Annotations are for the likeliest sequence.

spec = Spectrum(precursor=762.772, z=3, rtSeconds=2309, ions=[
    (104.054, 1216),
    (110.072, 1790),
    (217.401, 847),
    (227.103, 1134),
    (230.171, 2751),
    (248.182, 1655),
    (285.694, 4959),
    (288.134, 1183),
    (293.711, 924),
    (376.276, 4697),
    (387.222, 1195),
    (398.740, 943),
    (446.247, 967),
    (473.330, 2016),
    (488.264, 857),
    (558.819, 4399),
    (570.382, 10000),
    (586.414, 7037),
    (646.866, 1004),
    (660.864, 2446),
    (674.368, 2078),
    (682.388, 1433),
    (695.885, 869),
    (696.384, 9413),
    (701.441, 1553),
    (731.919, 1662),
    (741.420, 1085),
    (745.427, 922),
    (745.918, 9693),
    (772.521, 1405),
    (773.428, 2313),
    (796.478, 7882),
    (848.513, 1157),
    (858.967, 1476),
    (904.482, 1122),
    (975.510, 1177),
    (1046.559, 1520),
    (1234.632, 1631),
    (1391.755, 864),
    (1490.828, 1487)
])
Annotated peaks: internal PE 227.103; cleaved tag 230.171; y3++ 285.694; y1 376.276; y5++ 398.740; b2 446.247; y2 473.330; b6++ 558.819; y3 570.382; b8++ 660.864; b9++ 696.384; b10++ 745.918; y5 796.478; b12++ 858.967; b9 1391.755; b10 1490.828
Peptide: (tmt)-TDK(tmt)TPDGFAVPEPPK(tmt), very high
Calculated mass: 2285.2876 Da
Bond coverage: 8 of 14
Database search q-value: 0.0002
Protein match: ATP-dependent RNA helicase DDX42 (Ddx42, A0A8I5ZLP6)
Measured neutral mass: 2285.294 Da

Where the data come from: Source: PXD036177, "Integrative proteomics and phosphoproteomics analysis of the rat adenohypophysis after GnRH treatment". Organism: Rattus norvegicus. Conditions of this sample: material: adenohypophysis; multiplexed conditions: negative control and GnRH (gonadorelin) treated. Proteins were cut into peptides with trypsin. The instrument in this experiment was Q Exactive HF; ions were fragmented by HCD.